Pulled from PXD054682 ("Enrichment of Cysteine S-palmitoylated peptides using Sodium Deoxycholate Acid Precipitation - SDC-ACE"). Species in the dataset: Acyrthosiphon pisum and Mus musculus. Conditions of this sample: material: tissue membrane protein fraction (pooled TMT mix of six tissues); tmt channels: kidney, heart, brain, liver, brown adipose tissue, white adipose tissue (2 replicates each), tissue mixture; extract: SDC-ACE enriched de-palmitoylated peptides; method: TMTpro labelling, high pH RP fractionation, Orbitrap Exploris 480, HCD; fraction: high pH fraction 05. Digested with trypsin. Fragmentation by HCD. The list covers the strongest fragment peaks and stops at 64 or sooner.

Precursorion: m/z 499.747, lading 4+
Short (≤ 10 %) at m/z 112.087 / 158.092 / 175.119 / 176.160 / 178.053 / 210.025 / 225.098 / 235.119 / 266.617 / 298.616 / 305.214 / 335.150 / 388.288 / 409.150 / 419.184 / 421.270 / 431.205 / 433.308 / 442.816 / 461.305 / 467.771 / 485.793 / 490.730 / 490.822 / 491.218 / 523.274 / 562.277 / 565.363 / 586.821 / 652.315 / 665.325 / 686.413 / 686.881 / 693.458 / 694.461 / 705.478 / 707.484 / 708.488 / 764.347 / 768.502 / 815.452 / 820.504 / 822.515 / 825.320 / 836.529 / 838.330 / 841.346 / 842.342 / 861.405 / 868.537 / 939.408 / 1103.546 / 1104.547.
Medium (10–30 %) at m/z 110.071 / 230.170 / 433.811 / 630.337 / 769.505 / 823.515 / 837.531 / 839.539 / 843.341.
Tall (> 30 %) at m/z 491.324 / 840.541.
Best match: M[+15.9949]HDSHLSSDEPK[+304.2071]HR (prob. 85%)
Modified residues: oxidation on M1 and a TMTpro tag on K12; Matched intensity: 13%; Backbone bonds with an ion: 6 of 13; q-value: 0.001; Source protein: Excitatory amino acid transporter 2 (Slc1a2, P43006); Location: 18-31; Neutral mass: 1994.959 Da
Fragment ions: imm H 110.071 | y8²⁺ 630.337 | y1 175.119 | intact tag 305.214 | y9²⁺ 686.881 | y4²⁺ 421.270 | y5²⁺ 485.793 | y7²⁺ 586.821 | imm R-NH3 112.087 | y1-NH3 158.092